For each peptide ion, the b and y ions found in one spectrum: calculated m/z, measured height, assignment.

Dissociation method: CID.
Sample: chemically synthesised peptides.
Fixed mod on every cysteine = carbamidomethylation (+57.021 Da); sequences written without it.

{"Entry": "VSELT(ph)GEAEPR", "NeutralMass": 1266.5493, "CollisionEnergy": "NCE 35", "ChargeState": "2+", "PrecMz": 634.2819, "mz": [272.172, 472.251, 996.392, 401.214, 658.315, 584.748, 839.329, 601.294, 541.232, 796.312, 867.350, 952.414, 429.234, 610.248, 316.150, 476.710, 1081.456, 667.270, 1168.488], "y": [100, 52, 40, 37, 35, 28, 26, 20, 19, 18, 12, 11, 8, 6, 5, 3, 3, 1, 1], "assignment": ["y2", "y4", "b9", "y3", "y6", "y10^2", "y7", "y5", "y9^2", "b7", "b8", "y8", "b4", "b5", "b3", "y8^2", "y9", "b6", "y10"]}

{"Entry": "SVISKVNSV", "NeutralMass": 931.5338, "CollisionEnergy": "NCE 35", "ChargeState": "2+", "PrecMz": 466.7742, "mz": [746.441, 633.357, 187.108, 373.724, 300.192, 728.430, 546.325, 408.235, 364.719, 387.224, 614.387, 815.462, 205.118, 319.161, 418.230, 515.319], "y": [100, 34, 33, 32, 10, 7, 6, 4, 3, 3, 3, 3, 2, 2, 2, 2], "assignment": ["y7", "y6", "b2", "y7^2", "b3", "b7", "y5", "b8^2", "b7^2", "b4", "b6", "b8", "y2", "y3", "y4", "b5"]}

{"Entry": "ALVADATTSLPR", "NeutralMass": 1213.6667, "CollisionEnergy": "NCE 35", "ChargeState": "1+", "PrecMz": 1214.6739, "mz": [745.420, 860.447, 472.288, 642.346, 674.383, 1030.553, 385.256, 573.336, 931.484], "y": [100, 4, 2, 2, 2, 2, 1, 1, 1], "assignment": ["y7", "y8", "y4", "b7", "y6", "y10", "y3", "y5", "y9"]}

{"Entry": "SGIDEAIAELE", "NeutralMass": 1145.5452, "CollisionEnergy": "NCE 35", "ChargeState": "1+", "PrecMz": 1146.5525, "mz": [999.499, 886.415, 686.336, 757.373, 573.251, 574.308, 645.345, 774.388, 373.172, 889.415], "y": [100, 74, 29, 18, 7, 3, 3, 3, 1, 1], "assignment": ["b10", "b9", "b7", "b8", "b6", "y5", "y6", "y7", "b4", "y8"]}

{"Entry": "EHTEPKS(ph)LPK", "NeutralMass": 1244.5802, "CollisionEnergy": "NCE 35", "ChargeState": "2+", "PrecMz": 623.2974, "mz": [749.396, 244.166, 490.247, 497.199, 357.250, 558.776, 267.109, 979.486, 722.347, 594.252, 524.248, 652.343, 501.718, 1002.429, 550.245, 1099.482, 368.156, 878.438, 889.345, 439.723, 445.176, 1116.545, 361.677, 297.630, 326.675, 375.202], "y": [100, 66, 62, 56, 54, 49, 46, 43, 38, 30, 23, 23, 22, 22, 19, 13, 12, 9, 9, 5, 4, 4, 3, 2, 2, 2], "assignment": ["y6", "y2", "y8^2", "b4", "y3", "y9^2", "b2", "y8", "b6", "b5", "y4", "y5", "b8^2", "b8", "b9^2", "b9", "b3", "y7", "b7", "y7^2", "b7^2", "y9", "b6^2", "b5^2", "y5^2", "y6^2"]}

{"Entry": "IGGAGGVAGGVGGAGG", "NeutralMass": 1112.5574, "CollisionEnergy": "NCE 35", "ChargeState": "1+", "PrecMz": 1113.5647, "mz": [981.511, 796.431, 602.289, 943.459, 1038.533, 815.401, 853.453, 910.474, 531.252, 583.320, 697.363, 640.341, 1000.481, 758.379, 886.438, 701.358, 512.283, 474.231, 417.209], "y": [100, 68, 41, 40, 28, 25, 22, 21, 19, 16, 15, 11, 11, 8, 7, 6, 5, 3, 1], "assignment": ["b14", "b11", "y9", "y14", "b15", "y12", "b12", "b13", "y8", "b8", "b10", "b9", "y15", "y11", "y13", "y10", "b7", "y7", "y6"]}

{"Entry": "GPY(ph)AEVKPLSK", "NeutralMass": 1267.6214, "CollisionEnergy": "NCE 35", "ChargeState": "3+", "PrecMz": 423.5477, "mz": [336.226, 444.282, 598.191, 557.781, 697.259, 398.111, 469.148, 572.377, 222.644, 234.145, 561.765, 436.266, 518.249, 413.181, 606.307, 147.113, 155.081, 286.692, 347.229, 671.445, 400.747, 825.354], "y": [100, 67, 47, 43, 17, 9, 8, 7, 6, 6, 5, 4, 4, 3, 3, 2, 2, 2, 2, 2, 1, 1], "assignment": ["y6^2", "y4", "b5", "y9^2", "b6", "b3", "b4", "y5", "y4^2", "y2", "b10^2", "y8^2", "b9^2", "b7^2", "y10^2", "y1", "b2", "y5^2", "y3", "y6", "y7^2", "b7"]}

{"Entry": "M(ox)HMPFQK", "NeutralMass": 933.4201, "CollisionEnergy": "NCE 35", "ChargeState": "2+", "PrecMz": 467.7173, "mz": [519.293, 650.333, 416.142, 285.102, 788.322, 422.240, 660.263, 394.665, 787.392, 257.101, 147.113, 275.171, 330.635, 513.195], "y": [100, 83, 66, 46, 30, 26, 13, 9, 7, 6, 5, 4, 2, 2], "assignment": ["y4", "y5", "b3", "b2", "b6", "y3", "b5", "b6^2", "y6", "b4^2", "y1", "y2", "b5^2", "b4"]}

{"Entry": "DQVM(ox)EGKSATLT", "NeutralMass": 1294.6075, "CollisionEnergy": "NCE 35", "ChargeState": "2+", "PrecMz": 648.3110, "mz": [588.782, 1063.472, 532.240, 620.361, 962.425, 619.239, 526.768, 804.356, 953.461, 244.093, 343.161, 490.197, 590.798, 677.383, 806.425, 1052.529, 233.150, 334.197, 481.716, 891.388, 402.681, 405.234, 492.266, 676.261, 446.197, 477.234], "y": [100, 36, 34, 26, 21, 15, 13, 13, 13, 11, 11, 11, 11, 9, 9, 9, 6, 6, 6, 6, 4, 4, 4, 4, 2, 2], "assignment": ["b11^2", "b10", "b10^2", "y6", "b9", "b5", "y10^2", "b7", "y9", "b2", "b3", "b4", "y11^2", "y7", "y8", "y10", "y2", "y3", "b9^2", "b8", "b7^2", "y4", "y5", "b6", "b8^2", "y9^2"]}

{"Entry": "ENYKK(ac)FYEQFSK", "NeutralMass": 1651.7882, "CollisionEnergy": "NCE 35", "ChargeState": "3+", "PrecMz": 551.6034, "mz": [801.378, 638.314, 401.193, 509.272, 623.827, 705.357, 381.213, 474.727, 234.145, 508.248, 948.446, 319.661, 559.779, 426.716, 572.769, 753.849, 762.380, 852.425, 710.333, 244.093, 636.798], "y": [100, 96, 41, 31, 27, 27, 14, 10, 9, 7, 6, 5, 5, 4, 3, 3, 3, 3, 2, 1, 1], "assignment": ["y6", "y5", "y6^2", "y4", "y9^2", "b5", "y3", "y7^2", "y2", "b7^2", "y7", "y5^2", "y8^2", "b6^2", "b8^2", "b11^2", "y11^2", "b6", "b10^2", "b2", "b9^2"]}